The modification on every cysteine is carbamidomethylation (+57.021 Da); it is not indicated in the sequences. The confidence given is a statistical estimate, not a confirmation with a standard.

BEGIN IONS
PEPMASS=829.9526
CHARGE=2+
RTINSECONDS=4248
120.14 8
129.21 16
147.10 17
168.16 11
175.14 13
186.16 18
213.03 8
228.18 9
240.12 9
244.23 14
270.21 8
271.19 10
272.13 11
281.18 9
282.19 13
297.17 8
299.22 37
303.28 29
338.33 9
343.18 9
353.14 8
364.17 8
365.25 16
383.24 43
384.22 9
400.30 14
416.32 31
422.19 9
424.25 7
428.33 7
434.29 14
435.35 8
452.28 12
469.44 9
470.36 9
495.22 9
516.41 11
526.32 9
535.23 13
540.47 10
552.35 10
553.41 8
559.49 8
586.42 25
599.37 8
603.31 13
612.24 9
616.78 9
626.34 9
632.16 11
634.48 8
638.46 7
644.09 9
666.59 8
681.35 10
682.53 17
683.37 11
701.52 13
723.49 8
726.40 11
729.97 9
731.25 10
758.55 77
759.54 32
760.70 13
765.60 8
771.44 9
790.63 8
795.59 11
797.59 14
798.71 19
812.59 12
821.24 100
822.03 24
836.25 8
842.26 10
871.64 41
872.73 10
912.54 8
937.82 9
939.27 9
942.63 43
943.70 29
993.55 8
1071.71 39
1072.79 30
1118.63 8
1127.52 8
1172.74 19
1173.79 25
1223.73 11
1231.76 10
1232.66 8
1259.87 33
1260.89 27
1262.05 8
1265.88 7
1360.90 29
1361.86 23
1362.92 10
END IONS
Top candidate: QGLTSTEAIGDAVIGVK
Conf.: 99%
Mass error: +1.2 ppm; Backbone bonds with an ion: 13 of 16; Taxon: Toxoplasma gondii
Annotation: 129.21 y(1)-H2O+ | 147.10 y(1)+ | 168.16 b(2)-H2O+ | 186.16 b(2)+ | 271.19 a(3)+ | 281.18 b(3)-H2O+ | 282.19 b(3)-NH3+ | 299.22 b(3)+ | 303.28 y(3)+ | 383.24 b(4)-NH3+ | 384.22 b(4)-NH3+ isotope | 400.30 b(4)+ | 416.32 y(4)+ | 470.36 b(5)-NH3+ | 586.42 y(6)+ | 701.52 y(7)+ | 758.55 y(8)+ | 759.54 y(8)+ isotope | 771.44 b(8)-NH3+ | 821.24 precursor-H2O++ | 871.64 y(9)+ | 872.73 y(9)+ isotope | 942.63 y(10)+ | 943.70 y(10)+ isotope | 1071.71 y(11)+ | 1072.79 y(11)+ isotope | 1127.52 b(12)-NH3+ | 1172.74 y(12)+ | 1259.87 y(13)+ | 1260.89 y(13)+ isotope | 1360.90 y(14)+ | 1361.86 y(14)+ isotope

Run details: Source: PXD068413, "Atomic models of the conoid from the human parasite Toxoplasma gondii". Sample from Toxoplasma gondii. The proteins underwent trypsin digestion. Mass spectrometer used: Orbitrap Eclipse. Expect fragment mass errors of up to 0.5 m/z.